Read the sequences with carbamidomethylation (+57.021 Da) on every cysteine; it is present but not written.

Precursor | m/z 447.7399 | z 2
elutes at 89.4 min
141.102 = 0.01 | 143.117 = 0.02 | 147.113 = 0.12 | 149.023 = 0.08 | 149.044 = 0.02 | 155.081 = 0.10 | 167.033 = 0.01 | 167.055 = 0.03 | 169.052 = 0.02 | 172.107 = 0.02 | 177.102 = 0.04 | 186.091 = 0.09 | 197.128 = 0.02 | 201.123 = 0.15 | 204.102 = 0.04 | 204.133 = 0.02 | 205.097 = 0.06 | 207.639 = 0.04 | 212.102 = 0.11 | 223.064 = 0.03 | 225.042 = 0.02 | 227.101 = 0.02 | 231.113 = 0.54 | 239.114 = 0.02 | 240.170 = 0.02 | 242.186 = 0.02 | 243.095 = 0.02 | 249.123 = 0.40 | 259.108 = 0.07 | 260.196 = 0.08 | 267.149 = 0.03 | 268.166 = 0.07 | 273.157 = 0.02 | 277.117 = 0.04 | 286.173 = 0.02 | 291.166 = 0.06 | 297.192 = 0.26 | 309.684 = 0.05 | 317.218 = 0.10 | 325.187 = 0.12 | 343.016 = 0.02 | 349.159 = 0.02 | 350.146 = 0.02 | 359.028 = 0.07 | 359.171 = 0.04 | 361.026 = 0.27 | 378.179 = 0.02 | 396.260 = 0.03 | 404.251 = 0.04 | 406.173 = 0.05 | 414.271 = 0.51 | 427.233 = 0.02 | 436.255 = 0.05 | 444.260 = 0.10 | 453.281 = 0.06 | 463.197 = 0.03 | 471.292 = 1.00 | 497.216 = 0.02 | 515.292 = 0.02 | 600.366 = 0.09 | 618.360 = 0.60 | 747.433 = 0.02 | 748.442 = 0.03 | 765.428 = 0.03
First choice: EFFGPGLK
How sure: secure, 99%
Calculated monoisotopic mass: 893.4647 Da | Precursor mass error: +0.6 ppm | Explained intensity: 60% | Backbone bonds with an ion: 7 of 7 | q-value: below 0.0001 | Observed mass: 893.465 Da
Assignments:
147.113: y1
155.081: int GP
177.102: int FG-CO
205.097: int FG
207.639: y4^2
212.102: int GPG
242.186: y2-H2O
249.123: a2
259.108: b2-H2O
260.196: y2
268.166: int PGL
277.117: b2
309.684: y6^2
317.218: y3
325.187: int GPGL
359.171: int FGPG
396.260: y4-H2O
406.173: b3-H2O
414.271: y4
463.197: b4-H2O
471.292: y5
618.360: y6
765.428: y7

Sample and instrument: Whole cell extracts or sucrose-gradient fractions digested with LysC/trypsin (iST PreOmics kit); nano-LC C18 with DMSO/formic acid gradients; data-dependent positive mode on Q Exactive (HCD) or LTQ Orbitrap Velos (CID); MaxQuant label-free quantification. Sample conditions: organism: Bdellovibrio bacteriovorus; material: cells; extract: whole cell extract; method: Q Exactive, HCD, 120 min gradient. Cleaved with trypsin. The experiment used HCD for fragmentation.